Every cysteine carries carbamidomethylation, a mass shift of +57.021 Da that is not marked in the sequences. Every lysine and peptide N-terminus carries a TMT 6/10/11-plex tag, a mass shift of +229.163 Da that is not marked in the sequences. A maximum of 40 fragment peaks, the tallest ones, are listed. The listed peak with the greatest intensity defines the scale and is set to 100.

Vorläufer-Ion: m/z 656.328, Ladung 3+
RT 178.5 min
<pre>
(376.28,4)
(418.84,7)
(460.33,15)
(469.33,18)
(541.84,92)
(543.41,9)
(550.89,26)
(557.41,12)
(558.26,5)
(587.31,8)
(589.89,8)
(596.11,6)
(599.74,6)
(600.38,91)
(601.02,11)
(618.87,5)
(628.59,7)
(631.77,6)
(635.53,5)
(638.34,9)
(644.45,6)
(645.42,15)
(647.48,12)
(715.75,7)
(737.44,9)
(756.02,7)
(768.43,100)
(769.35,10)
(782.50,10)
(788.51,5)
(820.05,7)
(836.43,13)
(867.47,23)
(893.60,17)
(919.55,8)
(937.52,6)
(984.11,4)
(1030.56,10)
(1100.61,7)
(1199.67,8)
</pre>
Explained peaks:
* 469.33 = b7++
* 541.84 = b8-H2O++
* 550.89 = b8++
* 600.38 = b9++
* 638.34 = a4
* 737.44 = b5
* 756.02 = b12++
* 768.43 = y7
* 769.35 = y7 13C
* 782.50 = b13-H2O++
* 820.05 = b14++
* 836.43 = b6
* 867.47 = y8
* 893.60 = b15++
* 919.55 = b7-H2O
* 937.52 = b7
* 1030.56 = y9
* 1100.61 = b8
* 1199.67 = b9
First choice: DGTYAVTYVPLTAGM[+15.9949]Y
Reliability: 0.90
Mods: oxidation on M15
Elemental formula: C87[13C]4H136N17[15N]O28S
Calculated monoisotopic mass: 1965.9597 Da
Explained intensity: 74%
Protein match: Filamin-B (FLNB, O75369)
Location: 1187-1202
Taxon: Homo sapiens
Residues the ladder does not order: D1-A5, P10-T12, A13-G14

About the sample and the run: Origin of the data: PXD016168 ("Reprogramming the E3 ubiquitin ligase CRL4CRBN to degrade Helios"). The sample material stems from Homo sapiens. The sample: run type: fraction series; strain: Jurkat; material: cells; health: T-cell acute lymphoblastic leukemia cell line; time: 4 hours; tmt channels: vehicle (DMSO) x3, ALV1 1 µM, ALV2 1 µM; fraction: 15. Protein cleavage by trypsin. The fragmentation method was CID, and the measurements were made on Orbitrap Fusion Lumos. Expect fragment mass errors of up to 0.5 m/z.